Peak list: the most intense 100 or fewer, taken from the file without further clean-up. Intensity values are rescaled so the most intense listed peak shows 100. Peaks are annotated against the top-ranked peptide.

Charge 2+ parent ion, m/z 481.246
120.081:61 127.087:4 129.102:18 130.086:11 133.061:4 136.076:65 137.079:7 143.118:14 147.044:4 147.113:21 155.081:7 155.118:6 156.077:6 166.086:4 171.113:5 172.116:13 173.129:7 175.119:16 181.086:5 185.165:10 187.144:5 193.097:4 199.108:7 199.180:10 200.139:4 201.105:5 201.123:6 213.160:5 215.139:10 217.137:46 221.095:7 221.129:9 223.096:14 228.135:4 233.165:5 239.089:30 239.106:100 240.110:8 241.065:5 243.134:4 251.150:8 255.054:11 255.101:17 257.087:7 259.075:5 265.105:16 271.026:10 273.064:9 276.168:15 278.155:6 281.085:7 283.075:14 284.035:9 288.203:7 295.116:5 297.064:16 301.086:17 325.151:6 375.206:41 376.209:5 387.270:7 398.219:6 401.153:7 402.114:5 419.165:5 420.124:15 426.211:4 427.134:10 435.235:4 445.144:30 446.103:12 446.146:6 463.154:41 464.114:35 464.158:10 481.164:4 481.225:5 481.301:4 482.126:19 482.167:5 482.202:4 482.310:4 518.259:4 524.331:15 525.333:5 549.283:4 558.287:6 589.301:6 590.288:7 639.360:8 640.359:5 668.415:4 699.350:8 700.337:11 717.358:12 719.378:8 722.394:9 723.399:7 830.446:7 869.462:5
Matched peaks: 129.102 -> y1-H2O | 130.086 -> y1-NH3 | 147.113 -> y1 | 217.137 -> a2 | 278.155 -> y2 | 375.206 -> y3 | 376.209 -> y3 iso1 | 589.301 -> y5 | 699.350 -> y6-H2O | 700.337 -> y6-NH3 | 717.358 -> y6 | 830.446 -> y7
Possible identities:
- MLQVDPMK (98%)
Molecular formula: C41H72N10O12S2; Monoisotopic mass: 960.4773 Da; Explained intensity: 16%; Cleavages seen: 6 of 7; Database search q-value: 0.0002; Species: Homo sapiens; Specificity: one end was not made by the enzyme

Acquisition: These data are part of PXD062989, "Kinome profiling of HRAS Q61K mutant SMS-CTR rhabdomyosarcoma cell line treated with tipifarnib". Source species: Homo sapiens. Experimental condition: strain: SMS-CTR; material: rhabdomyosarcoma cell line; genotype: HRAS Q61K mutant; extract: multiplexed kinase inhibitor bead enrichment. Protease for the digest: trypsin. The mass spectrometer used was Q Exactive HF, with HCD as the fragmentation method.